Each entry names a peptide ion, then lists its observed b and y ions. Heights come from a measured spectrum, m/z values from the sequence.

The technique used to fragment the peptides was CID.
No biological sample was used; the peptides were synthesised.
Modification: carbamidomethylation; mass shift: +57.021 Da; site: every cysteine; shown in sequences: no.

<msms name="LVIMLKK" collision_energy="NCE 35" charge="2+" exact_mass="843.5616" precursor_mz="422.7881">
<data>
<peak mz="147.113" height="3" ion="y1"/>
<peak mz="213.160" height="24" ion="b2"/>
<peak mz="260.170" height="1" ion="y4²⁺"/>
<peak mz="275.208" height="2" ion="y2"/>
<peak mz="316.712" height="8" ion="y5²⁺"/>
<peak mz="326.244" height="4" ion="b3"/>
<peak mz="349.735" height="1" ion="b6²⁺"/>
<peak mz="366.246" height="4" ion="y6²⁺"/>
<peak mz="388.292" height="5" ion="y3"/>
<peak mz="457.284" height="3" ion="b4"/>
<peak mz="519.332" height="18" ion="y4"/>
<peak mz="570.368" height="5" ion="b5"/>
<peak mz="632.416" height="100" ion="y5"/>
<peak mz="698.463" height="1" ion="b6"/>
<peak mz="731.485" height="6" ion="y6"/>
</data>
</msms>

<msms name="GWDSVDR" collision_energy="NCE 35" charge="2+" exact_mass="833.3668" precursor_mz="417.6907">
<data>
<peak mz="175.119" height="4" ion="y1"/>
<peak mz="244.108" height="58" ion="b2"/>
<peak mz="290.146" height="8" ion="y2"/>
<peak mz="296.140" height="1" ion="y5²⁺"/>
<peak mz="359.135" height="21" ion="b3"/>
<peak mz="389.180" height="17" ion="y6²⁺"/>
<peak mz="389.214" height="17" ion="y3"/>
<peak mz="446.167" height="6" ion="b4"/>
<peak mz="476.246" height="28" ion="y4"/>
<peak mz="545.235" height="3" ion="b5"/>
<peak mz="591.273" height="100" ion="y5"/>
<peak mz="660.262" height="2" ion="b6"/>
<peak mz="777.353" height="1" ion="y6"/>
</data>
</msms>

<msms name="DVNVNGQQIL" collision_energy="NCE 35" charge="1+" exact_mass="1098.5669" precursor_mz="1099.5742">
<data>
<peak mz="329.146" height="1" ion="b3"/>
<peak mz="373.245" height="1" ion="y3"/>
<peak mz="428.214" height="2" ion="b4"/>
<peak mz="501.303" height="1" ion="y4"/>
<peak mz="542.257" height="2" ion="b5"/>
<peak mz="558.325" height="1" ion="y5"/>
<peak mz="599.278" height="2" ion="b6"/>
<peak mz="672.367" height="12" ion="y6"/>
<peak mz="727.337" height="10" ion="b7"/>
<peak mz="771.436" height="3" ion="y7"/>
<peak mz="855.396" height="24" ion="b8"/>
<peak mz="885.479" height="19" ion="y8"/>
<peak mz="968.480" height="100" ion="b9"/>
<peak mz="984.547" height="1" ion="y9"/>
</data>
</msms>

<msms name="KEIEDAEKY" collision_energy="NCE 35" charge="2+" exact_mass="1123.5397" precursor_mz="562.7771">
<data>
<peak mz="182.081" height="9" ion="y1"/>
<peak mz="250.639" height="1" ion="b4²⁺"/>
<peak mz="258.145" height="6" ion="b2"/>
<peak mz="308.153" height="1" ion="b5²⁺"/>
<peak mz="310.176" height="19" ion="y2"/>
<peak mz="371.229" height="11" ion="b3"/>
<peak mz="377.666" height="1" ion="y6²⁺"/>
<peak mz="408.193" height="1" ion="b7²⁺"/>
<peak mz="434.208" height="1" ion="y7²⁺"/>
<peak mz="439.219" height="4" ion="y3"/>
<peak mz="472.240" height="19" ion="b8²⁺"/>
<peak mz="498.730" height="1" ion="y8²⁺"/>
<peak mz="500.271" height="9" ion="b4"/>
<peak mz="510.256" height="31" ion="y4"/>
<peak mz="615.298" height="36" ion="b5"/>
<peak mz="625.283" height="14" ion="y5"/>
<peak mz="686.336" height="17" ion="b6"/>
<peak mz="754.325" height="12" ion="y6"/>
<peak mz="815.378" height="100" ion="b7"/>
<peak mz="867.409" height="31" ion="y7"/>
<peak mz="943.473" height="34" ion="b8"/>
<peak mz="996.452" height="52" ion="y8"/>
</data>
</msms>

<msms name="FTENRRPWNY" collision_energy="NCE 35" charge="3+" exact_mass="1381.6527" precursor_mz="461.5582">
<data>
<peak mz="182.081" height="100" ion="y1"/>
<peak mz="249.123" height="8" ion="b2"/>
<peak mz="296.124" height="1" ion="y2"/>
<peak mz="378.166" height="1" ion="b3"/>
<peak mz="402.709" height="3" ion="b6²⁺"/>
<peak mz="451.236" height="5" ion="b7²⁺"/>
<peak mz="482.203" height="3" ion="y3"/>
<peak mz="492.209" height="1" ion="b4"/>
<peak mz="503.254" height="6" ion="y7²⁺"/>
<peak mz="544.275" height="13" ion="b8²⁺"/>
<peak mz="567.776" height="53" ion="y8²⁺"/>
<peak mz="579.256" height="4" ion="y4"/>
<peak mz="601.297" height="82" ion="b9²⁺"/>
<peak mz="618.299" height="18" ion="y9²⁺"/>
<peak mz="648.310" height="1" ion="b5"/>
<peak mz="735.357" height="3" ion="y5"/>
<peak mz="804.411" height="1" ion="b6"/>
<peak mz="901.464" height="1" ion="b7"/>
</data>
</msms>

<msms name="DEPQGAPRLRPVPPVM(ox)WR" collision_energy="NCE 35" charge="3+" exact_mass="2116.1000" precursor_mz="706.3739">
<data>
<peak mz="245.077" height="5" ion="b2"/>
<peak mz="304.155" height="5" ion="y4²⁺"/>
<peak mz="342.130" height="4" ion="b3"/>
<peak mz="361.198" height="19" ion="y2"/>
<peak mz="401.207" height="23" ion="y6²⁺"/>
<peak mz="426.204" height="9" ion="b8²⁺"/>
<peak mz="450.742" height="6" ion="y7²⁺"/>
<peak mz="470.188" height="9" ion="b4"/>
<peak mz="482.746" height="9" ion="b9²⁺"/>
<peak mz="499.268" height="3" ion="y8²⁺"/>
<peak mz="508.234" height="6" ion="y3"/>
<peak mz="527.210" height="9" ion="b5"/>
<peak mz="560.797" height="100" ion="b10²⁺"/>
<peak mz="577.319" height="18" ion="y9²⁺"/>
<peak mz="598.247" height="76" ion="b6"/>
<peak mz="607.302" height="14" ion="y4"/>
<peak mz="609.323" height="14" ion="b11²⁺"/>
<peak mz="695.299" height="88" ion="b7"/>
<peak mz="760.438" height="28" ion="y12²⁺"/>
<peak mz="801.408" height="52" ion="y6"/>
<peak mz="805.444" height="24" ion="b15²⁺"/>
<peak mz="851.401" height="28" ion="b8"/>
<peak mz="900.476" height="17" ion="y7"/>
<peak mz="937.023" height="26" ion="y16²⁺"/>
<peak mz="964.485" height="8" ion="b9"/>
<peak mz="972.001" height="40" ion="b17²⁺"/>
<peak mz="997.529" height="81" ion="y8"/>
<peak mz="1120.586" height="6" ion="b10"/>
<peak mz="1153.630" height="11" ion="y9"/>
<peak mz="1266.714" height="6" ion="y10"/>
<peak mz="1413.760" height="1" ion="b13"/>
<peak mz="1510.812" height="3" ion="b14"/>
</data>
</msms>

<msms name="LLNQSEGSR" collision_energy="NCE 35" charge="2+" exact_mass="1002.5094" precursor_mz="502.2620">
<data>
<peak mz="175.119" height="1" ion="y1"/>
<peak mz="227.175" height="22" ion="b2"/>
<peak mz="262.151" height="2" ion="y2"/>
<peak mz="268.127" height="1" ion="y5²⁺"/>
<peak mz="319.172" height="12" ion="y3"/>
<peak mz="332.156" height="1" ion="y6²⁺"/>
<peak mz="341.218" height="7" ion="b3"/>
<peak mz="389.178" height="30" ion="y7²⁺"/>
<peak mz="445.720" height="10" ion="y8²⁺"/>
<peak mz="448.215" height="11" ion="y4"/>
<peak mz="469.277" height="10" ion="b4"/>
<peak mz="535.247" height="32" ion="y5"/>
<peak mz="556.309" height="4" ion="b5"/>
<peak mz="663.306" height="17" ion="y6"/>
<peak mz="685.352" height="4" ion="b6"/>
<peak mz="742.373" height="1" ion="b7"/>
<peak mz="777.349" height="100" ion="y7"/>
<peak mz="829.405" height="1" ion="b8"/>
<peak mz="890.433" height="3" ion="y8"/>
</data>
</msms>

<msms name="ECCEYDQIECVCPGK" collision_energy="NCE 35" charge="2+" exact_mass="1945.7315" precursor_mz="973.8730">
<data>
<peak mz="290.081" height="20" ion="b2"/>
<peak mz="301.187" height="33" ion="y3"/>
<peak mz="450.111" height="6" ion="b3"/>
<peak mz="461.218" height="100" ion="y4"/>
<peak mz="560.286" height="27" ion="y5"/>
<peak mz="579.154" height="3" ion="b4"/>
<peak mz="684.800" height="10" ion="y11²⁺"/>
<peak mz="720.317" height="54" ion="y6"/>
<peak mz="742.217" height="23" ion="b5"/>
<peak mz="849.359" height="94" ion="y7"/>
<peak mz="857.244" height="13" ion="b6"/>
<peak mz="909.352" height="69" ion="y14²⁺"/>
<peak mz="962.443" height="68" ion="y8"/>
<peak mz="1090.502" height="26" ion="y9"/>
<peak mz="1098.387" height="16" ion="b8"/>
<peak mz="1205.529" height="89" ion="y10"/>
<peak mz="1368.592" height="22" ion="y11"/>
<peak mz="1486.528" height="75" ion="b11"/>
<peak mz="1497.635" height="10" ion="y12"/>
<peak mz="1646.559" height="56" ion="b12"/>
<peak mz="1657.666" height="19" ion="y13"/>
<peak mz="1800.633" height="13" ion="b14"/>
</data>
</msms>

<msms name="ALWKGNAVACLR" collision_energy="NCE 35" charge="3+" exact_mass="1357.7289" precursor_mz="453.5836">
<data>
<peak mz="144.605" height="1" ion="y2²⁺"/>
<peak mz="175.119" height="2" ion="y1"/>
<peak mz="185.128" height="11" ion="b2"/>
<peak mz="224.620" height="1" ion="y3²⁺"/>
<peak mz="250.155" height="1" ion="b4²⁺"/>
<peak mz="260.139" height="10" ion="y4²⁺"/>
<peak mz="288.203" height="4" ion="y2"/>
<peak mz="309.673" height="8" ion="y5²⁺"/>
<peak mz="335.687" height="2" ion="b6²⁺"/>
<peak mz="345.192" height="2" ion="y6²⁺"/>
<peak mz="371.206" height="14" ion="b7²⁺"/>
<peak mz="371.208" height="14" ion="b3"/>
<peak mz="420.740" height="40" ion="b8²⁺"/>
<peak mz="430.724" height="2" ion="y8²⁺"/>
<peak mz="448.234" height="21" ion="y3"/>
<peak mz="494.771" height="3" ion="y9²⁺"/>
<peak mz="499.303" height="2" ion="b4"/>
<peak mz="519.271" height="100" ion="y4"/>
<peak mz="536.274" height="1" ion="b10²⁺"/>
<peak mz="587.811" height="100" ion="y10²⁺"/>
<peak mz="618.339" height="5" ion="y5"/>
<peak mz="644.353" height="2" ion="y11²⁺"/>
<peak mz="670.367" height="2" ion="b6"/>
<peak mz="689.376" height="1" ion="y6"/>
<peak mz="741.404" height="35" ion="b7"/>
<peak mz="840.473" height="5" ion="b8"/>
<peak mz="860.441" height="1" ion="y8"/>
<peak mz="911.510" height="1" ion="b9"/>
</data>
</msms>

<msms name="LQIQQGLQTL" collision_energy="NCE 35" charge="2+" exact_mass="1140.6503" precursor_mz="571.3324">
<data>
<peak mz="233.150" height="41" ion="y2"/>
<peak mz="242.150" height="53" ion="b2"/>
<peak mz="355.234" height="74" ion="b3"/>
<peak mz="361.208" height="64" ion="y3"/>
<peak mz="474.292" height="14" ion="y4"/>
<peak mz="483.293" height="85" ion="b4"/>
<peak mz="531.314" height="62" ion="y5"/>
<peak mz="611.351" height="65" ion="b5"/>
<peak mz="659.372" height="77" ion="y6"/>
<peak mz="668.373" height="11" ion="b6"/>
<peak mz="781.457" height="100" ion="b7"/>
<peak mz="787.431" height="97" ion="y7"/>
<peak mz="900.515" height="4" ion="y8"/>
<peak mz="909.515" height="72" ion="b8"/>
<peak mz="1010.563" height="31" ion="b9"/>
<peak mz="1028.573" height="3" ion="y9"/>
</data>
</msms>

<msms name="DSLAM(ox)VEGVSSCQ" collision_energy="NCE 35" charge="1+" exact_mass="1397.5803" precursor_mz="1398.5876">
<data>
<peak mz="394.139" height="1" ion="y3"/>
<peak mz="481.171" height="3" ion="y4"/>
<peak mz="534.223" height="2" ion="b5"/>
<peak mz="580.240" height="2" ion="y5"/>
<peak mz="633.291" height="5" ion="b6"/>
<peak mz="637.261" height="20" ion="y6"/>
<peak mz="762.334" height="11" ion="b7"/>
<peak mz="766.304" height="22" ion="y7"/>
<peak mz="819.355" height="11" ion="b8"/>
<peak mz="865.372" height="13" ion="y8"/>
<peak mz="918.424" height="100" ion="b9"/>
<peak mz="1005.456" height="25" ion="b10"/>
<peak mz="1012.407" height="14" ion="y9"/>
<peak mz="1083.445" height="14" ion="y10"/>
<peak mz="1092.488" height="11" ion="b11"/>
<peak mz="1196.529" height="6" ion="y11"/>
<peak mz="1252.518" height="28" ion="b12"/>
<peak mz="1283.561" height="6" ion="y12"/>
</data>
</msms>

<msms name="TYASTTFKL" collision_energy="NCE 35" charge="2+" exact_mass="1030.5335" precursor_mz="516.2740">
<data>
<peak mz="254.660" height="1" ion="y4²⁺"/>
<peak mz="260.197" height="3" ion="y2"/>
<peak mz="265.118" height="35" ion="b2"/>
<peak mz="305.184" height="1" ion="y5²⁺"/>
<peak mz="336.155" height="11" ion="b3"/>
<peak mz="384.219" height="1" ion="y7²⁺"/>
<peak mz="407.265" height="3" ion="y3"/>
<peak mz="423.187" height="3" ion="b4"/>
<peak mz="450.727" height="17" ion="b8²⁺"/>
<peak mz="465.750" height="2" ion="y8²⁺"/>
<peak mz="508.313" height="10" ion="y4"/>
<peak mz="524.235" height="1" ion="b5"/>
<peak mz="609.361" height="6" ion="y5"/>
<peak mz="625.283" height="1" ion="b6"/>
<peak mz="696.393" height="23" ion="y6"/>
<peak mz="767.430" height="100" ion="y7"/>
<peak mz="772.351" height="6" ion="b7"/>
<peak mz="900.446" height="9" ion="b8"/>
<peak mz="930.493" height="1" ion="y8"/>
</data>
</msms>

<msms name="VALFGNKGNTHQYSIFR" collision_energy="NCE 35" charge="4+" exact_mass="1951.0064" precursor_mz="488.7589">
<data>
<peak mz="171.113" height="100" ion="b2"/>
<peak mz="175.119" height="4" ion="y1"/>
<peak mz="284.197" height="45" ion="b3"/>
<peak mz="317.500" height="1" ion="y7³⁺"/>
<peak mz="322.187" height="8" ion="y2"/>
<peak mz="343.187" height="3" ion="y5²⁺"/>
<peak mz="351.182" height="2" ion="y8³⁺"/>
<peak mz="365.716" height="3" ion="b7²⁺"/>
<peak mz="380.537" height="3" ion="b11³⁺"/>
<peak mz="389.196" height="3" ion="y9³⁺"/>
<peak mz="394.227" height="3" ion="b8²⁺"/>
<peak mz="407.216" height="15" ion="y6²⁺"/>
<peak mz="408.204" height="4" ion="y10³⁺"/>
<peak mz="423.223" height="15" ion="b12³⁺"/>
<peak mz="431.265" height="20" ion="b4"/>
<peak mz="435.271" height="6" ion="y3"/>
<peak mz="450.902" height="5" ion="y11³⁺"/>
<peak mz="475.746" height="16" ion="y7²⁺"/>
<peak mz="477.577" height="23" ion="b13³⁺"/>
<peak mz="501.772" height="4" ion="b10²⁺"/>
<peak mz="506.588" height="5" ion="b14³⁺"/>
<peak mz="522.303" height="14" ion="y4"/>
<peak mz="526.270" height="6" ion="y8²⁺"/>
<peak mz="570.301" height="14" ion="b11²⁺"/>
<peak mz="583.291" height="11" ion="y9²⁺"/>
<peak mz="593.306" height="2" ion="b16³⁺"/>
<peak mz="602.330" height="8" ion="b6"/>
<peak mz="611.802" height="23" ion="y10²⁺"/>
<peak mz="634.331" height="5" ion="b12²⁺"/>
<peak mz="675.849" height="6" ion="y11²⁺"/>
<peak mz="685.367" height="19" ion="y5"/>
<peak mz="715.862" height="1" ion="b13²⁺"/>
<peak mz="730.425" height="1" ion="b7"/>
<peak mz="732.871" height="3" ion="y12²⁺"/>
<peak mz="759.378" height="4" ion="b14²⁺"/>
<peak mz="761.381" height="22" ion="y13²⁺"/>
<peak mz="787.446" height="1" ion="b8"/>
<peak mz="813.425" height="9" ion="y6"/>
<peak mz="834.916" height="6" ion="y14²⁺"/>
<peak mz="889.455" height="1" ion="b16²⁺"/>
<peak mz="891.458" height="1" ion="y15²⁺"/>
<peak mz="901.489" height="1" ion="b9"/>
<peak mz="950.484" height="1" ion="y7"/>
<peak mz="1002.537" height="1" ion="b10"/>
</data>
</msms>

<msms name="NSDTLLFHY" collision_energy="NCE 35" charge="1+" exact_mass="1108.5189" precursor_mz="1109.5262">
<data>
<peak mz="317.109" height="1" ion="b3"/>
<peak mz="319.140" height="9" ion="y2"/>
<peak mz="418.157" height="1" ion="b4"/>
<peak mz="466.208" height="32" ion="y3"/>
<peak mz="531.241" height="5" ion="b5"/>
<peak mz="579.293" height="19" ion="y4"/>
<peak mz="644.325" height="16" ion="b6"/>
<peak mz="692.377" height="7" ion="y5"/>
<peak mz="791.393" height="18" ion="b7"/>
<peak mz="793.424" height="35" ion="y6"/>
<peak mz="908.451" height="8" ion="y7"/>
<peak mz="928.452" height="100" ion="b8"/>
<peak mz="995.483" height="7" ion="y8"/>
</data>
</msms>